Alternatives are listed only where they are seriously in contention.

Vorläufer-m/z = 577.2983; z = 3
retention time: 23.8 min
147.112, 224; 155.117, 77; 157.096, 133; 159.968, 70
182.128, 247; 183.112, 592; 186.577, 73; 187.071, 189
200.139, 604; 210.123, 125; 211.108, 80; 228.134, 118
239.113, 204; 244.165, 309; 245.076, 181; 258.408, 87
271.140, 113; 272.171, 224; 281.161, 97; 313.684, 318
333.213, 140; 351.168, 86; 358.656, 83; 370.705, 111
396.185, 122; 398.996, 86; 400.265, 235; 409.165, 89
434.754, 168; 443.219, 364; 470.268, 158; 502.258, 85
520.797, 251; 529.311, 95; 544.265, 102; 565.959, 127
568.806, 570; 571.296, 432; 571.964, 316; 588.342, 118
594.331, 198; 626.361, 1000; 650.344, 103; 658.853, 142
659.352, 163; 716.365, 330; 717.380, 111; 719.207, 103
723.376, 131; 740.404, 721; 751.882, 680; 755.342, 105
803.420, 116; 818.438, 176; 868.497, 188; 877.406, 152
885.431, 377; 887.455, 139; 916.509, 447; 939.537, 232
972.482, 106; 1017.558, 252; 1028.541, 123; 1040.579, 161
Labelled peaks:
mz,ion
626.361,y5
740.404,y6
751.882,y13^2
200.139,a2
571.296,p-H2O^3
716.365,y12^2
313.684,y5^2
520.797,y9^2
400.265,y3
939.537,y8
272.171,y2
594.331,y10^2
187.071,internal AD
868.497,y7
245.076,internal DE
434.754,y7^2
659.352,y11^2 isotope
1040.579,y9
470.268,y8^2
658.853,y11^2
723.376,y6-NH3
210.123,b2-H2O
396.185,b4-H2O
228.134,b2
370.705,y6^2
972.482,b9-H2O
650.344,y11-NH3^2
281.161,b3-H2O
529.311,y4
211.108,b2-NH3
Interpretation: QVADEFTAKNPEKPR (prob. 99%)
PTMs: none | Molecular formula: C75H120N22O25 | Calculated monoisotopic mass: 1728.8795 Da | Precursor error: -3.7 ppm | Share of listed intensity explained: 54% | Bond coverage: 12 of 14 | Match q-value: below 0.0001 | Protein: Methionine synthase (Fjoh_1508, A5FJS2) | Location: 110-124 | Precursor neutral mass: 1728.873 Da | Residues the ladder does not order: Q1-V2, P14-R15
Apparently also in the isolation window: HTLNQIDSVK/2 at m/z 577.81, with y1 147.112, b2 239.113, y3 333.213, y7 803.420, y8 916.509, y9 1017.558

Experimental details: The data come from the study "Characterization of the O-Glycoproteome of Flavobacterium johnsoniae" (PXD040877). Biological source: Flavobacterium johnsoniae UW101. Sample conditions: strain: UW101; extract: SDS-PAGE gel bands, trypsin digest. The protease here was trypsin. Analysis was carried out on Orbitrap Fusion Lumos.